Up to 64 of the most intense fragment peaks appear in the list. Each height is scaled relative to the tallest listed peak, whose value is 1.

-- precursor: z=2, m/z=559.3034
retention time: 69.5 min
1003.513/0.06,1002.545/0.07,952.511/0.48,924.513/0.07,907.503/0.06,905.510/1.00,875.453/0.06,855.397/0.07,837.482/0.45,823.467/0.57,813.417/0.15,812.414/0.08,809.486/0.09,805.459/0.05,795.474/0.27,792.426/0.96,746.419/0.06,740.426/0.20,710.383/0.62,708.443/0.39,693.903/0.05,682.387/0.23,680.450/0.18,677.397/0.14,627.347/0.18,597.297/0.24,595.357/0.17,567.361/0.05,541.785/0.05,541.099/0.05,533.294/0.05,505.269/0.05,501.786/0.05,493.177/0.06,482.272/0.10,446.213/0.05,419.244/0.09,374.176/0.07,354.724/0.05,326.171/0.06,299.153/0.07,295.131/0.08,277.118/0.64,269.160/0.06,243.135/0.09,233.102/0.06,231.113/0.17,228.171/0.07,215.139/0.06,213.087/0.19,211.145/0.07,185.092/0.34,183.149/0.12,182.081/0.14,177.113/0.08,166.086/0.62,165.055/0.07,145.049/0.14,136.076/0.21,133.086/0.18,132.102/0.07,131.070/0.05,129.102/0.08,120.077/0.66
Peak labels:
- 166.09: y(1) +F
- 295.13: y(2) +E
- 677.40: y(5) +RII
- 792.43: y(6) +D
- 905.51: y(7) +I
- 501.79: y(8)²⁺ +P
- 213.09: b(2) +DP
- 326.17: b(3) +I
- 597.30: b(5) +DR
- 299.15: b(5)²⁺
- 710.38: b(6) +I
- 823.47: b(7) +I
- 952.51: b(8) +E
- 277.12: y(2)-H2O
- 805.46: b(7)-H2O
- 185.09: a(2)
- 682.39: a(6)
- 795.47: a(7)
- 924.51: a(8)
- 183.15: int(PI-CO)
- 211.15: int(PI)
- 215.14: int(IE-CO)
- 243.14: int(IE)
- 482.27: int(PIDR)
- 595.36: int(PIDRI)
- 708.44: int(PIDRII)
Assignment: DPIDRIIEF
Confidence in the match: high
Alternatives: nothing close
Modifications: none
Theoretical neutral mass: 1116.5815 Da
Precursor mass error: +9.6 ppm
Cleavages seen: 8 of 8
Protein's organism: Homo sapiens
Precursor neutral mass: 1116.592 Da
Order not fixed by the main ion series: none

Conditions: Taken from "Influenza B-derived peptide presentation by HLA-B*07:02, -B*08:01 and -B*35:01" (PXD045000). Organism: Homo sapiens. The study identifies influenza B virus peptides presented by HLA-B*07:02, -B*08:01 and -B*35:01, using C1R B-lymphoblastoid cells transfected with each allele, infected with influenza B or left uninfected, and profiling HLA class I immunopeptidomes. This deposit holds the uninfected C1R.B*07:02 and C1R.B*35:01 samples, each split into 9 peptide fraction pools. Proteolytic digestion was not part of the sample preparation. Acquired on Q Exactive.